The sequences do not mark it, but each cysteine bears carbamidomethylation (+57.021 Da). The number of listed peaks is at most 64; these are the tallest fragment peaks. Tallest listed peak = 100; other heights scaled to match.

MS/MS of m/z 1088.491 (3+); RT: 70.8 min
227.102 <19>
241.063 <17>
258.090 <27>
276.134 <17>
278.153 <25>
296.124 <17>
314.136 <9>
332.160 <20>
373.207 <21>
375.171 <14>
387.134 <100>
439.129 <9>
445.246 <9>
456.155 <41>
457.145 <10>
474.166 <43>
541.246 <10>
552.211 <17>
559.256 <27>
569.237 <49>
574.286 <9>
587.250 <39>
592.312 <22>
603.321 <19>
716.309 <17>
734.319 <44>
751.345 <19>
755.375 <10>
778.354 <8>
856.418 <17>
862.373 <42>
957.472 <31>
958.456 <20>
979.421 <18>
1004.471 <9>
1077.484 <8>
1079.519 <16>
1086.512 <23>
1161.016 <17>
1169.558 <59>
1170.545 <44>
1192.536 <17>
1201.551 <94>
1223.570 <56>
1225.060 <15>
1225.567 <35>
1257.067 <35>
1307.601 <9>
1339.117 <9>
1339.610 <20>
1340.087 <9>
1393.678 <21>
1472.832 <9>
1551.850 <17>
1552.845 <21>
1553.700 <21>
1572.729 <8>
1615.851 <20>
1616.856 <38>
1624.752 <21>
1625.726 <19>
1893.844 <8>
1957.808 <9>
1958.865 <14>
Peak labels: 227.102 = internal PE | 258.090 = b(2) | 276.134 = internal FQ | 278.153 = y(2) | 296.124 = internal PES-H2O | 314.136 = internal PES | 332.160 = internal PSF | 387.134 = b(3) | 445.246 = internal PSFL | 456.155 = b(4)-H2O | 474.166 = b(4) | 559.256 = a(5) | 569.237 = b(5)-H2O | 574.286 = internal PESLF | 587.250 = b(5) | 592.312 = y(5) | 716.309 = b(6)-H2O | 734.319 = b(6) | 755.375 = y(6) | 856.418 = y(7) | 862.373 = b(7) | 957.472 = y(8) | 979.421 = y(17)^2 | 1086.512 = y(9) | 1192.536 = y(21)-H2O^2 | 1201.551 = y(21)^2 | 1223.570 = y(10) | 1257.067 = y(22)-NH3^2 | 1339.117 = y(23)^2 | 1339.610 = y(23)^2+i | 1393.678 = y(12) | 1553.700 = y(13) | 1624.752 = y(14) | 1893.844 = y(17)-CH4SO
Call: CPESLFQPSFLGM[Oxidation]EACGIHETTYNSIMK
Match confidence: almost certain
Other candidates: none close
Mods: oxidation on M13 | Share of listed intensity explained: 64% | Backbone bonds with an ion: 17 of 27 | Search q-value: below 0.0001 | Protein: Actin-42A (Act42A, P02572) | Observed mass: 3262.451 Da | Order not shown by the fragments: C1-P2, P8-L11, G12-E14, G17-I18, N24-I26, M27-K28

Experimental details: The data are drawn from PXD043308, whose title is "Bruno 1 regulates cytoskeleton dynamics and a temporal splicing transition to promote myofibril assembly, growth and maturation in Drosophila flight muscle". The sample was taken from Drosophila melanogaster. Experimental condition: material: flight muscle. Proteins were subjected to digestion with trypsin. Tandem mass spectra were obtained on Q Exactive HF by means of HCD fragmentation.